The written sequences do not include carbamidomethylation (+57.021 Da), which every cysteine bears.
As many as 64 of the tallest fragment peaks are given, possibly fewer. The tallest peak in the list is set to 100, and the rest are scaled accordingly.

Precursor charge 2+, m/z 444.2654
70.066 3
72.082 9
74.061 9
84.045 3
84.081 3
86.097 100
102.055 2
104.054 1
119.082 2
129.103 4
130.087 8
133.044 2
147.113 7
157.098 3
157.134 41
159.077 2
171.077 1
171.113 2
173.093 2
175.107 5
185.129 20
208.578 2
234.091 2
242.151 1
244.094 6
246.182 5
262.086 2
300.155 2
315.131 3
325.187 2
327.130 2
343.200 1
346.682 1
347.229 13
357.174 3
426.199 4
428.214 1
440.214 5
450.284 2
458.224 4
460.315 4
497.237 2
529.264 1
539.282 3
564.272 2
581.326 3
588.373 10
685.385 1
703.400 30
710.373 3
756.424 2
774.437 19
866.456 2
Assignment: LADGAITVK, 99%
Mods: none
Elemental formula: C39H70N10O13
Calculated mass: 886.5124 Da
Mass error: +4.3 ppm
Bond coverage: 8 of 8
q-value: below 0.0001
Measured neutral mass: 886.516 Da
Residues whose order the peaks leave open: none
Peak labels: 147.113 (y1), 246.182 (y2), 347.229 (y3), 460.315 (y4), 588.373 (y6), 703.400 (y7), 774.437 (y8), 185.129 (b2), 300.155 (b3), 357.174 (b4), 428.214 (b5), 129.103 (y1-H2O), 130.087 (y1-NH3), 685.385 (y7-H2O), 343.200 (y7-H2O++), 756.424 (y8-H2O), 157.134 (a2), 242.151 (int. GAI), 244.094 (int. ADG), 315.131 (int. ADGA), 72.082 (immonium V), 74.061 (immonium T), 84.081 (immonium K-NH3), 86.097 (immonium L/I)

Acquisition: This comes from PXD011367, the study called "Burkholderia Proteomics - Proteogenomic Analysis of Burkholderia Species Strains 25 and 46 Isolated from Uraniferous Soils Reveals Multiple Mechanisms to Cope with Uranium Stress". organism=Burkholderia sp. H5.7(2011). Recorded for this sample: strain: SRS-46; genome: SAMN08567954; material: cells; treatment: uranyl nitrate; dose: 1000 µM uranium; time: 1 day; medium: 4 M medium with 0.04% yeast extract. The peptides result from digestion with trypsin. Spectrometer: Q Exactive.